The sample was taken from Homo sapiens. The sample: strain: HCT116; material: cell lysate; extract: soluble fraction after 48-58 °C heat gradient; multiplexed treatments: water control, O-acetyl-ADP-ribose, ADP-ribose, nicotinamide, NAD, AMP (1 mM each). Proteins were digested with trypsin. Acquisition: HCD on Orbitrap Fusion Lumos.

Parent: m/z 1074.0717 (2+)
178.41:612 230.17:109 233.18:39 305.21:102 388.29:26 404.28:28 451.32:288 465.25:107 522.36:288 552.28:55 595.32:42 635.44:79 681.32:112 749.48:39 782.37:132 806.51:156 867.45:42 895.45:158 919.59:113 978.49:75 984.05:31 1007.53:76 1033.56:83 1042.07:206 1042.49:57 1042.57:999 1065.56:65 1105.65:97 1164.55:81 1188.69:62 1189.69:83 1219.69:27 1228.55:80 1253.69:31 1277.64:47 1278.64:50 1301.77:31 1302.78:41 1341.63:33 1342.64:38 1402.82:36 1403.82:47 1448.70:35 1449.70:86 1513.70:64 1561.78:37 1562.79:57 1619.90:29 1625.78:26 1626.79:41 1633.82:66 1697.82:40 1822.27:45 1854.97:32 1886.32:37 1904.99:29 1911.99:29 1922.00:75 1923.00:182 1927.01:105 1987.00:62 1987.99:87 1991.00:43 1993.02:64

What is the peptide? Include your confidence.
(tmtpro)-C(cam)SETLM(ox)GELGNIAK(tmtpro)
P(correct): 99%

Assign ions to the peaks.
451.32 -> y1 | 522.36 -> y2 | 635.44 -> y3 | 749.48 -> y4 | 806.51 -> y5 | 919.59 -> y6 | 1105.65 -> y8 | 465.25 -> b1 | 552.28 -> b2 | 681.32 -> b3 | 782.37 -> b4 | 895.45 -> b5 | 1042.49 -> b6 | 1228.55 -> b8 | 1341.63 -> b9 | 1625.78 -> b12 | 1188.69 -> y9-CH4SO | 1301.77 -> y10-CH4SO | 1402.82 -> y11-CH4SO | 978.49 -> b6-CH4SO | 1164.55 -> b8-CH4SO | 1277.64 -> b9-CH4SO | 1448.70 -> b11-CH4SO | 1561.78 -> b12-CH4SO | 867.45 -> a5 | 1042.07 -> precursor-CH4SO++ | 1065.56 -> precursor-NH3++ | 305.21 -> intact tag | 1189.69 -> y9-CH4SO isotope | 1278.64 -> b9-CH4SO isotope | 1302.78 -> y10-CH4SO isotope | 1342.64 -> b9 isotope | 1403.82 -> y11-CH4SO isotope | 1562.79 -> b12-CH4SO isotope | 1626.79 -> b12 isotope

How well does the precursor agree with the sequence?
The m/z calculates to 1074.0702, so the error is +1.4 ppm.

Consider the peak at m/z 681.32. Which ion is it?
Ion: b3. m/z: 681.32. Corresponds to the first 3 residues (CSE), charge 1+.